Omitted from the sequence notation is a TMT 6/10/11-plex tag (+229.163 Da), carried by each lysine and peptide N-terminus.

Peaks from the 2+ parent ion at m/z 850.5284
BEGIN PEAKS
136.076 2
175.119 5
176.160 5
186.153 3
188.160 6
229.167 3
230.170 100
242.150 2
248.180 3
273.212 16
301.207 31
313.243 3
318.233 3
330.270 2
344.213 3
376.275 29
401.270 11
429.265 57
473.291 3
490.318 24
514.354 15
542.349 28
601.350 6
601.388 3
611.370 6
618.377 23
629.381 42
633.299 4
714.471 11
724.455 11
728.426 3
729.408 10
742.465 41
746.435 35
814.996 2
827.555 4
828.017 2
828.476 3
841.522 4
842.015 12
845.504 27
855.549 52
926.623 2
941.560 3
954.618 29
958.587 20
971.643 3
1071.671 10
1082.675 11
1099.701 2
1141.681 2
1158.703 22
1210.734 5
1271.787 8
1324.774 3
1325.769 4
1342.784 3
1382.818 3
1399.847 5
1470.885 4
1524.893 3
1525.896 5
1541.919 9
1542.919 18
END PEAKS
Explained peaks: 230.17 whole tag, 242.15 int. QI, 273.21 a(1), 301.21 b(1), 376.28 y(1), 401.27 a(2), 429.27 b(2), 473.29 y(2)-NH3, 490.32 y(2), 514.35 a(3), 542.35 b(3), 601.35 y(3)-NH3, 601.39 a(4), 611.37 b(4)-H2O, 618.38 y(3), 629.38 b(4), 714.47 a(5), 724.46 b(5)-H2O, 728.43 y(4)-H2O, 729.41 y(4)-NH3, 742.47 b(5), 746.44 y(4), 827.56 a(6), 828.48 y(5)-NH3, 841.52 parent-H2O++, 842.02 parent-NH3++, 845.50 y(5), 855.55 b(6), 926.62 a(7), 941.56 y(6)-NH3, 954.62 b(7), 958.59 y(6), 1071.67 y(7), 1082.68 b(8), 1141.68 y(8)-NH3, 1158.70 y(8), 1210.73 b(9), 1271.79 y(9), 1324.77 b(10), 1325.77 b(10) M+1, 1382.82 y(10)-NH3, 1399.85 y(10)
Best candidate: AQISLLVQQNK
Assignment confidence: 0.99
Theoretical neutral mass: 1699.0398 Da
Mass error: +1.4 ppm
Backbone bonds with an ion: 10 of 10
From protein: Tiggrin (Tig, Q9VMD9)
Location: 789-799
Taxon: Drosophila melanogaster
Stretches of unproven order: none

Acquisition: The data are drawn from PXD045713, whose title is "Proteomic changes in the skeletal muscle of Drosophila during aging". This sample is of Drosophila melanogaster origin. Protein cleavage by trypsin. Fragment spectra were generated by HCD and measured on Orbitrap Fusion.